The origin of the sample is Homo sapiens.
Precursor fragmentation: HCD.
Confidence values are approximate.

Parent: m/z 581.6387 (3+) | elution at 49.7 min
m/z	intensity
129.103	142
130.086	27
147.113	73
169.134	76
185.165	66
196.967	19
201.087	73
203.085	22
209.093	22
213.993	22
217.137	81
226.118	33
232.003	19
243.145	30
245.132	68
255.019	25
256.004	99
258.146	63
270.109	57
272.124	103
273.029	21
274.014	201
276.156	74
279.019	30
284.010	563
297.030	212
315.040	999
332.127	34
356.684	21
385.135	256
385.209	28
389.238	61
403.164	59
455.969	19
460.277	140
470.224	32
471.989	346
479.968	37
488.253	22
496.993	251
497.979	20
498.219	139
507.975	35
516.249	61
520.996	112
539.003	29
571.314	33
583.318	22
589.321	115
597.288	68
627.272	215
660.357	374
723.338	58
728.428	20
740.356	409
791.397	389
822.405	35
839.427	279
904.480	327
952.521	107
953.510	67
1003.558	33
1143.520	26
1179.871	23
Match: NKPGDDIVLMAEALEK [99%]
PTMs: none
Monoisotopic mass: 1741.8920 Da
Share of listed intensity explained: 50%
Species: Homo sapiens
Order not shown by the fragments: N1-K2, P3-D6
Labelled peaks: y1-H2O at 129.103; y1-NH3 at 130.086; y1 at 147.113; b2-NH3 at 226.118; b2 at 243.145; y2-H2O at 258.146; int PGD at 270.109; int AEA at 272.124; y2 at 276.156; int MAE at 332.127; int PGDD at 385.135; int AEAL at 385.209; y3 at 389.238; int MAEA at 403.164; y4 at 460.277; int PGDDI at 498.219; y5-H2O at 571.314; y5 at 589.321; int PGDDIV at 597.288; b6 at 627.272; y6 at 660.357; b7-NH3 at 723.338; b7 at 740.356; y7 at 791.397; b8-NH3 at 822.405; b8 at 839.427; y8 at 904.480; b9 at 952.521; y9 at 1003.558